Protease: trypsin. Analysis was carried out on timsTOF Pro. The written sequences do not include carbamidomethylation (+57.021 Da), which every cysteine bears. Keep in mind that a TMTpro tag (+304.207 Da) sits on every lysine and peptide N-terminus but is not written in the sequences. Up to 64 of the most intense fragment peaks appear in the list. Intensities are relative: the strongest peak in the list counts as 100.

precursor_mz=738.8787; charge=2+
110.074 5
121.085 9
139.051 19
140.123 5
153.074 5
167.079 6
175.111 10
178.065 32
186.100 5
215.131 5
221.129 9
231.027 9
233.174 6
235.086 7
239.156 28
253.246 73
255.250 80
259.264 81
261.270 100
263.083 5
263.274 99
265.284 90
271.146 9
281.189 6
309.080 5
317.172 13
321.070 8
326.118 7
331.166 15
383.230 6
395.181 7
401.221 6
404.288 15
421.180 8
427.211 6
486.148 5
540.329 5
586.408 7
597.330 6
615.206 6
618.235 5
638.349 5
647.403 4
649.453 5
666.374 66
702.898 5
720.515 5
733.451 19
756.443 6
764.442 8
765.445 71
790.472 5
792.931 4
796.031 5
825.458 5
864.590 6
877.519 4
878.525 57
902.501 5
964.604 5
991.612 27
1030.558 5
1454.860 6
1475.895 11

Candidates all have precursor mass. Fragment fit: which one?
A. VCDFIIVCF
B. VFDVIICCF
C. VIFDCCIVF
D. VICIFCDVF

(B)
Per candidate, the matched b and y ions number 2 for A, 7 for B, 1 for C and 2 for D.

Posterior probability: 99%
Peak identities:
ion	m/z
b4	765.445
b3	666.374
b5	878.525
b6	991.612
b1	404.288
y2	326.118
y3	486.148